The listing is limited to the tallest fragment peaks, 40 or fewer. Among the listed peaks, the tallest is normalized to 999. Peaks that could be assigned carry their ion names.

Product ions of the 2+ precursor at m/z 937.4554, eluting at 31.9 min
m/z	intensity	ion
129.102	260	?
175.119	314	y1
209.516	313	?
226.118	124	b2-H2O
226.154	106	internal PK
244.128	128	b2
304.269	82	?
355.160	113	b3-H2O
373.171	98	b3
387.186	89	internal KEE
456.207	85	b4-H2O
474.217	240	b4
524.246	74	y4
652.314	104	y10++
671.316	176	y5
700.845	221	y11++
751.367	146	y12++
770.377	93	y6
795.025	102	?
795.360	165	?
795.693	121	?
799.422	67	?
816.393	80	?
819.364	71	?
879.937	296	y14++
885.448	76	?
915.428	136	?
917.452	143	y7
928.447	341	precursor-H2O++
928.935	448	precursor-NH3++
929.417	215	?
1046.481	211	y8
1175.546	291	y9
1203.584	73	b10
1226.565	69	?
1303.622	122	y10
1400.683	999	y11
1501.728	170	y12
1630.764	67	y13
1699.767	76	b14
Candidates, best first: {"DKETPKEEFVFYADR": "almost certain, 99%"}
Modifications: none
Molecular formula: C85H124N20O28
Theoretical neutral mass: 1872.8894 Da
Mass error: +3.7 ppm
Intensity explained: 75%
Bonds covered: 12 of 14
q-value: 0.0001
Source protein: Uracil phosphoribosyltransferase (uprt, Q26998)
Organism: Toxoplasma gondii

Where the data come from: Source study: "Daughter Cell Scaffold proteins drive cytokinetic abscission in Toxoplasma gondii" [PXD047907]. The sample is from Toxoplasma gondii GT1. Sample details: material: tachyzoites. The protein sample was treated with trypsin for digestion. The data come from Q Exactive.